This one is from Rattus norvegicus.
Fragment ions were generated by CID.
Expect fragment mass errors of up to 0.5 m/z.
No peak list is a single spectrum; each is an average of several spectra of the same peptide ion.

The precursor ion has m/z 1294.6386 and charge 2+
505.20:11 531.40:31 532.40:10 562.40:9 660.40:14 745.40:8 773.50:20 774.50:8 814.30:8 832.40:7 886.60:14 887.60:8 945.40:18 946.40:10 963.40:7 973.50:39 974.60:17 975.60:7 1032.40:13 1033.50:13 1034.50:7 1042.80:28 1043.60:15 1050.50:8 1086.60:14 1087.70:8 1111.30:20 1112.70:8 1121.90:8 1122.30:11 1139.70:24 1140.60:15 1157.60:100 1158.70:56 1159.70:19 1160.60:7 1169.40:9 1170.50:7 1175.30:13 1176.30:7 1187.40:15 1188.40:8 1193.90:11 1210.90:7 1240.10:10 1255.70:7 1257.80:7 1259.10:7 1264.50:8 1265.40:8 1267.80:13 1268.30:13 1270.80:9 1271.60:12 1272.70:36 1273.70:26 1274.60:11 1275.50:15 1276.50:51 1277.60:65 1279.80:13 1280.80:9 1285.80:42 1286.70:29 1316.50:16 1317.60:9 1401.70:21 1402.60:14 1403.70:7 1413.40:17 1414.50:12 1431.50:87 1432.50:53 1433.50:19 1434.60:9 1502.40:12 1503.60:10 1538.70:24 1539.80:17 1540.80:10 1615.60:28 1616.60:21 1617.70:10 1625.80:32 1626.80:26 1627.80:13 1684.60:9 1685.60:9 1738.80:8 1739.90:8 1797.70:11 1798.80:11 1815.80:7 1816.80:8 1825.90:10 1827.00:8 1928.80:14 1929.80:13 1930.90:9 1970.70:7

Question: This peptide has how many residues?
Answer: 27 residues in total.

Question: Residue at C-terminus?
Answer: The residue is arginine (R).

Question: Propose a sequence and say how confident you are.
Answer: Q[Gln->pyro-Glu]GAAGHGGGSSLSHEDALSLLEGLVSR (very high)

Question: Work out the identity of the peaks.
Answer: 505.20 b6, 531.40 y5, 532.40 y5 M+1, 660.40 y6, 773.50 y7, 774.50 y7 M+1, 832.40 b11-H2O, 886.60 y8, 887.60 y8 M+1, 945.40 b12-H2O, 963.40 b12, 973.50 y9, 974.60 y9 M+1, 1032.40 b13-H2O, 1050.50 b13, 1086.60 y10, 1087.70 y10 M+1, 1111.30 y22(2+), 1139.70 y23(2+) or y11-H2O, 1157.60 y11, 1158.70 y11 M+1, 1169.40 b14-H2O, 1175.30 y24(2+), 1187.40 b14, 1188.40 b14 M+1, 1255.70 y12-NH3, 1272.70 y12, 1273.70 y12 M+1, 1285.80 precursor-H2O(2+), 1316.50 b15, 1317.60 b15 M+1, 1401.70 y13, 1402.60 y13 M+1, 1431.50 b16, 1432.50 b16 M+1, 1538.70 y14, 1539.80 y14 M+1, 1615.60 b18, 1616.60 b18 M+1, 1625.80 y15, 1626.80 y15 M+1, 1684.60 b19-H2O, 1685.60 b19-H2O M+1, 1738.80 y16, 1739.90 y16 M+1, 1797.70 b20-H2O, 1798.80 b20-H2O M+1, 1815.80 b20, 1816.80 b20 M+1, 1825.90 y17, 1827.00 y17 M+1, 1928.80 b21, 1929.80 b21 M+1

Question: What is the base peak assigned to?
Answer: m/z 1157.60 is assigned as y11, that is, the last 11 residues (ALSLLEGLVSR), charge 1+.

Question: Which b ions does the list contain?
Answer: b6, b12, b13, b14, b15, b16, b18, b20 and b21.

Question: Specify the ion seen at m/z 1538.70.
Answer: The peak at m/z 1538.70 belongs to y14, i.e. the last 14 residues (HEDALSLLEGLVSR), charge 1+.

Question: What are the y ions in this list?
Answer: y5, y6, y7, y8, y9, y10, y11, y12, y13, y14, y15, y16, y17, y22 and y24.